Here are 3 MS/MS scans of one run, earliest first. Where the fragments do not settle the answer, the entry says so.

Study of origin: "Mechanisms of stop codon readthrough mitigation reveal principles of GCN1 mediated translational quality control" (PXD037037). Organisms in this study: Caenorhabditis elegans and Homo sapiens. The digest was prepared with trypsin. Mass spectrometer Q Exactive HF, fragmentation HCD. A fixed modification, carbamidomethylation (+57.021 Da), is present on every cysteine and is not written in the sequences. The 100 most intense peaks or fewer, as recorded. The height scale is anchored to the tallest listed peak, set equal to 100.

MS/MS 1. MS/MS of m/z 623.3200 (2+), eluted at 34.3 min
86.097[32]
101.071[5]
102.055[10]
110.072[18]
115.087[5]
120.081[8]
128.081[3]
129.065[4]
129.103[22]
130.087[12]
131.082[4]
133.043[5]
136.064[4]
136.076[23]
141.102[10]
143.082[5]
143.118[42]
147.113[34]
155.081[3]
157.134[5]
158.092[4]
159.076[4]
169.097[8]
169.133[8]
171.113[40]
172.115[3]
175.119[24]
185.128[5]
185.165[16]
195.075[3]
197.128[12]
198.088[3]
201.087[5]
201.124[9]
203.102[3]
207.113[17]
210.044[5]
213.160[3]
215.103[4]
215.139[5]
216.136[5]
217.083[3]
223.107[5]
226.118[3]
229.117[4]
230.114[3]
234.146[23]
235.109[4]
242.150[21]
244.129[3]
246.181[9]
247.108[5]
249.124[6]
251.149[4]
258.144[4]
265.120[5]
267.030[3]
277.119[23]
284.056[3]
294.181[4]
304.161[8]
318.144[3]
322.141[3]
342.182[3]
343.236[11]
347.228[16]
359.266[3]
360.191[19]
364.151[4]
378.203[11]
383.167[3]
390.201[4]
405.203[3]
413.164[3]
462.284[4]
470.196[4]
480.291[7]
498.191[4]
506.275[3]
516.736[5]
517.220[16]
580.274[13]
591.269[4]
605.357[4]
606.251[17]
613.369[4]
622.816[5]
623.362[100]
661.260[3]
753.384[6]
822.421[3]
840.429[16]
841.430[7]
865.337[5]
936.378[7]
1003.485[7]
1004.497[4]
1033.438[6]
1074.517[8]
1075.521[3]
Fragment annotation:
y1: 147.113
y2: 246.181
y3: 343.236
y4: 480.291
y7: 753.384
y8: 840.429
y9: 1003.485
y10: 1074.517
b2: 171.113
b3: 242.150
y1-H2O: 129.103
y1-NH3: 130.087
y4-H2O: 462.284
y8-H2O: 822.421
a2: 143.118
precursor(2+): 622.816
int(AYS): 322.141
L/I immonium: 86.097
H immonium: 110.072
Y immonium: 136.076
b2 iso1: 172.115
y8 iso1: 841.430
y9 iso1: 1004.497
y10 iso1: 1075.521
Sequences that fit:
- GIAYSGTDHPVK isolated at M+1 [confident]
Residues the ladder does not order: G1-I2, G6-D8

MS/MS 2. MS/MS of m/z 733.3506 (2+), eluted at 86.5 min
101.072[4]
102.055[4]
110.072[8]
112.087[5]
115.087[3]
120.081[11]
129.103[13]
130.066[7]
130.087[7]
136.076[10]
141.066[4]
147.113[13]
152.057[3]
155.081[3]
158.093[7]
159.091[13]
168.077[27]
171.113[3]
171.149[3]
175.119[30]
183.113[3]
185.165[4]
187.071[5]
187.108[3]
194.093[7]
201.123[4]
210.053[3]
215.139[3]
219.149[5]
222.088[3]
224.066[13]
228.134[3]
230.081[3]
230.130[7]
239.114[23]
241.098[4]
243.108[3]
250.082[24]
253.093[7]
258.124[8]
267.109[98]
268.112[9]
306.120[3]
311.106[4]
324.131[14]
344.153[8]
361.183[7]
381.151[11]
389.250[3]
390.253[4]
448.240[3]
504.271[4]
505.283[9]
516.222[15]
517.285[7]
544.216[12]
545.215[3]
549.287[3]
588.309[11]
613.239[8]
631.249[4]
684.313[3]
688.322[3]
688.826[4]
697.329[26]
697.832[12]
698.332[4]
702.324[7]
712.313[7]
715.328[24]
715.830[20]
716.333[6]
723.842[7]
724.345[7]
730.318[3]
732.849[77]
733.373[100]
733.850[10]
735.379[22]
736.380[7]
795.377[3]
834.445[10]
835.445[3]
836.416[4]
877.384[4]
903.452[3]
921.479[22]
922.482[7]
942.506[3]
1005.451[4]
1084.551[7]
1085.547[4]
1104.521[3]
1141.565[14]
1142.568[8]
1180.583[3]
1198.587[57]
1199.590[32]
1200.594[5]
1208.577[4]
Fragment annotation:
y1: 147.113
y4: 448.240
y5: 549.287
y7: 836.416
y11: 1208.577
b2: 258.124
y1-H2O: 129.103
y1-NH3: 130.087
a2: 230.130
precursor-H2O(2+): 724.345
E immonium: 102.055
W immonium: 159.091
Sequences that fit:
- WAAETATWTAETK [leaning]

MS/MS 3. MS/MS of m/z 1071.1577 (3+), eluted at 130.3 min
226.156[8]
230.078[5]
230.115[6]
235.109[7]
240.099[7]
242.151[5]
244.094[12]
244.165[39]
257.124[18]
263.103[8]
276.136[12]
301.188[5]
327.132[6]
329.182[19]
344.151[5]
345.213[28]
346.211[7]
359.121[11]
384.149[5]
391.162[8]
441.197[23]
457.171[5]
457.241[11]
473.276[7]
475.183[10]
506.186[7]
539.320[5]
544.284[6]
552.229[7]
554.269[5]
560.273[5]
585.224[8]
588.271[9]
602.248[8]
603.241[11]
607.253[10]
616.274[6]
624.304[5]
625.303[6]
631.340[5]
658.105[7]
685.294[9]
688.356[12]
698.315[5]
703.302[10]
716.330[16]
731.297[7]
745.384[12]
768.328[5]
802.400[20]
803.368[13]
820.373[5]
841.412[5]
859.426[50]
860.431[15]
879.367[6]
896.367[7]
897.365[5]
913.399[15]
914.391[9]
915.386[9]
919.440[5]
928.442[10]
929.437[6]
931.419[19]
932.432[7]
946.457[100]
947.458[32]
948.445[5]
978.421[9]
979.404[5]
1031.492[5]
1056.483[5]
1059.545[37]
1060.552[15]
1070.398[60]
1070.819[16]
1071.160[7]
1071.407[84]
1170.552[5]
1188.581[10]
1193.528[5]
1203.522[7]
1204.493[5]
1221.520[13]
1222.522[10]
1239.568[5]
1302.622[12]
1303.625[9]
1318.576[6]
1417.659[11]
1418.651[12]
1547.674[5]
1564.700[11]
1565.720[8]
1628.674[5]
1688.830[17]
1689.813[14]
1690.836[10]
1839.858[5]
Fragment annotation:
y2: 244.165
y3: 345.213
y4: 473.276
y6: 631.340
y7: 688.356
y8: 745.384
y9: 802.400
y10: 859.426
y11: 946.457
y12: 1059.545
y13: 1188.581
y14: 1302.622
y15: 1417.659
y16: 1564.700
y18: 1839.858
b3: 329.182
b4: 457.241
b8: 803.368
b9: 931.419
y2-H2O: 226.156
y10-H2O: 841.412
y11-H2O: 928.442
y16-NH3: 1547.674
b9-H2O: 913.399
b9-NH3: 914.391
b12-NH3: 1239.568
a3: 301.188
precursor(3+): 1070.819
int(DN): 230.078
int(QT): 230.115
int(DF-CO): 235.109
int(LQ): 242.151
int(DQ): 244.094
int(QQ): 257.124
int(DF): 263.103
int(FQ): 276.136
int(DNE): 359.121
int(DFQ): 391.162
int(PDLD): 441.197
int(FDNE): 506.186
int(PDLDFQ): 716.330
y10 iso1: 860.431
y11 iso1: 947.458
y12 iso1: 1060.552
precursor(3+) iso1: 1071.160
y14 iso1: 1303.625
y15 iso1: 1418.651
Sequences that fit:
- SLQQSGSDQPDLDFQFDNEISGGGGSAQTPK isolated at M+1 [confident]
Residues the ladder does not order: S1-Q3, S5-D8, P10-D13, F14-Q15, S26-A27, P30-K31